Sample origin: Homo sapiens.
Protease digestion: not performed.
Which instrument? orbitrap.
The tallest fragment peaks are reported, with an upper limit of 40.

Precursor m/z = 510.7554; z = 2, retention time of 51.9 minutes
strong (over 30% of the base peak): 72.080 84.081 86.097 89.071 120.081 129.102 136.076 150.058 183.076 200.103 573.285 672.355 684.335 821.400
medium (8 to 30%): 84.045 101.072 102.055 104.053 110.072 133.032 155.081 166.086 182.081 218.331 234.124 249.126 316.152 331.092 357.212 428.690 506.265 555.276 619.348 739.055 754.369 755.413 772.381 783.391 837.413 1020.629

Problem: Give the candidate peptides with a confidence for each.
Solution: AQSDLKEVM
Certainty: 0.99

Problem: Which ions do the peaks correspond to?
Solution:
72.08 imm. V
84.05 imm. E-H2O
84.08 imm. K-NH3
86.10 imm. L/I
101.07 imm. Q
102.06 imm. E
104.05 imm. M
150.06 y1
183.08 b2-NH3
200.10 b2
249.13 y2
316.15 internal SDL
357.21 internal DLK
506.27 y4
619.35 y5
754.37 b7-H2O
772.38 b7
821.40 y7

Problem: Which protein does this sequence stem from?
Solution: Gamma-interferon-inducible protein 16 (IFI16, Q16666), residues 573 to 581.

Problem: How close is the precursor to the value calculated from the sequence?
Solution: Theoretical m/z = 510.7551, thus error = +0.5 ppm.